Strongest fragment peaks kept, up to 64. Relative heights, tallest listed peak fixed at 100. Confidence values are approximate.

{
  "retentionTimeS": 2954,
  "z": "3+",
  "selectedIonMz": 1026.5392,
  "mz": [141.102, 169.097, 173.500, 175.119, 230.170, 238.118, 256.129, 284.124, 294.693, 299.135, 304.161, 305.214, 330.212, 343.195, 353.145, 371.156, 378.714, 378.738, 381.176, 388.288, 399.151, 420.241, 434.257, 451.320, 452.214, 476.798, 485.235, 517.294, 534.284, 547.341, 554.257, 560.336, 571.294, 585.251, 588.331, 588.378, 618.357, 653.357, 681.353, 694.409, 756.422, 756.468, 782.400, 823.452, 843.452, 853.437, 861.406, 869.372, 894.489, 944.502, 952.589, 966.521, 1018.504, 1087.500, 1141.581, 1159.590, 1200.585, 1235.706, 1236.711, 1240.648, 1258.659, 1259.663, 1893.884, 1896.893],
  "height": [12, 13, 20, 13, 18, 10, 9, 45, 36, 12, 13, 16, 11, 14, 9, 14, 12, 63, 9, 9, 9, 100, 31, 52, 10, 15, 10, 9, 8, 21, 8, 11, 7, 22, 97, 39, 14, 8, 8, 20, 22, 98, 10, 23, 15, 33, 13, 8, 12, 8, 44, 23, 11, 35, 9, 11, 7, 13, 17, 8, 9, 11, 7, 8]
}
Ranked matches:
- (tmtpro)-DPAPASTQSVPADSVDPADPVPAHK(tmtpro) (prob. 0.99)
Monoisotopic mass: 3076.5962 Da
Error: -0.2 ppm
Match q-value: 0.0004
Residues whose order the peaks leave open: P4-A5, Q8-S9, P11-D16, P17-D19, P20-V21
What each peak is: y1 (451.320), y2 (588.378), y2 2+ (294.693), y3 2+ (330.212), y4 (756.468), y4 2+ (378.738), y6 (952.589), y6 2+ (476.798), y9 (1235.706), y9 2+ (618.357), b1 (420.241), b2 (517.294), b3 (588.331), b5 (756.422), b6 (843.452), b7 (944.502), b9 (1159.590), b10 (1258.659), y14-NH3 2+ (853.437), b9-H2O (1141.581), b10-H2O (1240.648), a3 (560.336), internal PA-CO (141.102), internal PA (169.097), internal PAS-H2O (238.118), internal PAS (256.129), internal PAD (284.124), internal PADS (371.156), internal PADP (381.176), internal DPAD (399.151), internal PASTQ (485.235), internal PADSVD (585.251), tag ion (305.214), y9 M+1 (1236.711), b10 M+1 (1259.663)
Probable co-eluting peptide: (tmtpro)-DNFTAIPEGTNGVEER [z=2] - y1 (175.119), y2 (304.161), b2 (534.284), b3 (681.353), b4 (782.400), y8 (861.406), b6 (966.521), y10 (1087.500), y11 (1200.585)

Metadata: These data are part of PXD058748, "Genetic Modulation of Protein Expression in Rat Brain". The analysed material came from Rattus norvegicus. Recorded for this sample: material: whole brain. enzyme=trypsin. The spectra come from Orbitrap Fusion, and fragmentation was by HCD.